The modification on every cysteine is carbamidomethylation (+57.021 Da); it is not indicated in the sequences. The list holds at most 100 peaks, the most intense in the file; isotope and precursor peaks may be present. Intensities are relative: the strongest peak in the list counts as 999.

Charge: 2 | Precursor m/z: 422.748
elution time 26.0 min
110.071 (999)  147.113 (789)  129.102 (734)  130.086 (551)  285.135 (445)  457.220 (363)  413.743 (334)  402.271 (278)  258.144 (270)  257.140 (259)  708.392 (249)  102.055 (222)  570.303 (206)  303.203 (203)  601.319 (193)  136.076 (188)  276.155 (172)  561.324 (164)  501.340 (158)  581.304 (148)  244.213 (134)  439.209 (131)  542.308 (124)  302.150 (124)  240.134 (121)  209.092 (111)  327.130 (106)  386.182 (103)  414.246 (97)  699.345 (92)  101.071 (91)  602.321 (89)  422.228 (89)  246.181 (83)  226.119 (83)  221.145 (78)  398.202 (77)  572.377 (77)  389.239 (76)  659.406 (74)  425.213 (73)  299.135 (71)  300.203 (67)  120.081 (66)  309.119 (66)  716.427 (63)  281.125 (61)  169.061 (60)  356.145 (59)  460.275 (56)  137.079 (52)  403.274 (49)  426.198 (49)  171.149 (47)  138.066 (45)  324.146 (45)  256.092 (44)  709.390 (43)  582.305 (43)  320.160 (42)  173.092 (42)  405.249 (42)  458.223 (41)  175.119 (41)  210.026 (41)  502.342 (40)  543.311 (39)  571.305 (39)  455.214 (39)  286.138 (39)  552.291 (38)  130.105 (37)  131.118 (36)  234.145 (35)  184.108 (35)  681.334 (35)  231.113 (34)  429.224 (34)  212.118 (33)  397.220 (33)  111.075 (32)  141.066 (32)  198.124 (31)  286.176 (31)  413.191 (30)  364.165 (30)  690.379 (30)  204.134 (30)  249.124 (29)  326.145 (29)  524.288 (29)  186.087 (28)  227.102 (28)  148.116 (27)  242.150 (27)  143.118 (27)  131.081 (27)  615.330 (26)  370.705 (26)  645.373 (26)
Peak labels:
y1 +K: 147.113
y2 +V: 246.181
y3 +G: 303.203
y4 +V: 402.271
y5 +V: 501.340
y6 +A: 572.377
y7 +S: 659.406
y8 +G: 716.427
b2 +QG: 186.087
y1-H2O: 129.102
y1-NH3: 130.086
y3-NH3: 286.176
b2-NH3: 169.061
b3-NH3: 256.092
b4-H2O: 326.145
b4-NH3: 327.130
b5-H2O: 425.213
b5-NH3: 426.198
b6-H2O: 524.288
b7-H2O: 581.304
a1: 101.071
precursor-H2O²⁺: 413.743
int(SAV-H2O): 240.134
int(SAV): 258.144
y1-H2O isotope: 130.105
y1 isotope: 148.116
y4 isotope: 403.274
precursor-H2O²⁺ isotope: 414.246
y5 isotope: 502.342
b7-H2O isotope: 582.305
Likeliest peptide: QGSAVVGVK
Reliability: 99%
PTMs: none
Elemental formula: C36H65N11O12
Monoisotopic mass: 843.4814 Da
Share of listed intensity explained: 42%
Bonds covered: 8 of 8
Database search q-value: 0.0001
Protein: Proteasome alpha subunit, putative (EHI_086080, C4M363)
Residues: 31-39
Another precursor seems to contribute: HFTAIEK, charge 2, m/z 423.23; its peaks: y2 276.155, b2 285.135, b3 386.182, y3 389.239, b4 457.220, y4 460.275, y5 561.324, b5 570.303, b6 699.345, y6 708.392

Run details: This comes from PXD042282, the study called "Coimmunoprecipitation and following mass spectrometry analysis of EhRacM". This one is from Entamoeba histolytica HM-1:IMSS. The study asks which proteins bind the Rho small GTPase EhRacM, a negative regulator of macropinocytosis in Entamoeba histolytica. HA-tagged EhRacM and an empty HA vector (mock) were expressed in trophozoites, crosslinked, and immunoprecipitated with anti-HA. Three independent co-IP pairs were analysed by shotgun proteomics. DSP crosslinking, anti-HA agarose immunoprecipitation, HA-peptide elution; SP3 cleanup, reduction/alkylation, on-bead trypsin digestion; nanoLC C18 reverse-phase, Orbitrap Fusion Lumos DDA with HCD; Mascot/Scaffold search. The sample: strain: HM-1:IMSS; material: trophozoites; genotype: empty vector (pEhEx-HA mock); treatment: DSP crosslinking; medium: BIS medium; extract: anti-HA co-immunoprecipitation eluate. Proteins were cut into peptides with trypsin. Source instrument: Orbitrap Fusion Lumos.